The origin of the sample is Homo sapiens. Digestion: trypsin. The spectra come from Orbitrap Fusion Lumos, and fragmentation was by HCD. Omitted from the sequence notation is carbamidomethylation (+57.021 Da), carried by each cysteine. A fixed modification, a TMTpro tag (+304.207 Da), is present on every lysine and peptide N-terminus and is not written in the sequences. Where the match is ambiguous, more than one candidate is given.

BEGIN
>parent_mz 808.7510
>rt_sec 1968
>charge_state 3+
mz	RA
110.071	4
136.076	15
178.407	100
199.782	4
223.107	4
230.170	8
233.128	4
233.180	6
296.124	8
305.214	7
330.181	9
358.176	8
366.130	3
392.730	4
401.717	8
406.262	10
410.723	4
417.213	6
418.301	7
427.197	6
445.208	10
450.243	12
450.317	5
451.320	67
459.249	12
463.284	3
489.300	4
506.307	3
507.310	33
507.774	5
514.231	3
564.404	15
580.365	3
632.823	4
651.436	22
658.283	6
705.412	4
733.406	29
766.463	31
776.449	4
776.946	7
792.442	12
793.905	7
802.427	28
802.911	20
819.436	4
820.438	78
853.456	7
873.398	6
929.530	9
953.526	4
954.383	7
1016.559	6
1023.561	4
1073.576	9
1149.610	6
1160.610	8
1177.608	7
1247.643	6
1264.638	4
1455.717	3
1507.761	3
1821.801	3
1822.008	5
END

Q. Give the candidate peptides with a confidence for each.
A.
#1 TTPESPPYSSGSYDSIK (confidence 99%)

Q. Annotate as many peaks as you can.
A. 136.08 immonium Y; 305.21 cleaved tag; 358.18 int. PPY; 366.13 int. SYD; 406.26 b1; 445.21 int. SPPY; 451.32 y1; 489.30 b2-H2O; 507.31 b2; 564.40 y2; 651.44 y3; 705.41 a4; 733.41 b4; 766.46 y4; 792.44 a5; 793.91 y12-H2O++; 802.43 b5-H2O; 802.91 y12++; 820.44 b5; 929.53 y5; 1016.56 y6; 1073.58 y7; 1149.61 a8; 1160.61 y8; 1177.61 b8; 1247.64 y9; 1264.64 b9; 1507.76 y11

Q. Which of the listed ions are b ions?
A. b1, b2, b4, b5, b8 and b9.

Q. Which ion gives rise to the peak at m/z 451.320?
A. Assignment for m/z 451.320: y1, i.e. the last residue (K), charge 1+.